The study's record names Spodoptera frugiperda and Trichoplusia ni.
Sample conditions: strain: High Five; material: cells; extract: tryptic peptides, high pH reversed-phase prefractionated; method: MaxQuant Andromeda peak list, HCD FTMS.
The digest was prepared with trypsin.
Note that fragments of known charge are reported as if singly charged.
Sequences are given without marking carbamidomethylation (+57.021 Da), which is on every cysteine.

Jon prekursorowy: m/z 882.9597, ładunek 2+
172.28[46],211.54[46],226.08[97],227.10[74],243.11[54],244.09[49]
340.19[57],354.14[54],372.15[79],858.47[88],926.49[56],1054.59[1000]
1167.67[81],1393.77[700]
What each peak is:
| m/z | ion |
|---|---|
| 226.08 | b2-H2O |
| 227.10 | internal-PE |
| 243.11 | internal-NQ |
| 244.09 | b2 |
| 340.19 | internal-PEI |
| 354.14 | b3-H2O |
| 372.15 | b3 |
| 858.47 | y7 |
| 1054.59 | y9 |
| 1167.67 | y10 |
| 1393.77 | y12 |
Assignment: ENQPEIPVSPIREEK
P(correct): 0.90
Next best: n/a
Modifications: none
Molecular formula: C76H125N21O27
Share of listed intensity explained: 94%
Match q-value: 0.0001
Protein's organism: Trichoplusia ni
Order not shown by the fragments: E1-N2, P4-E5, P7-V8, S9-K15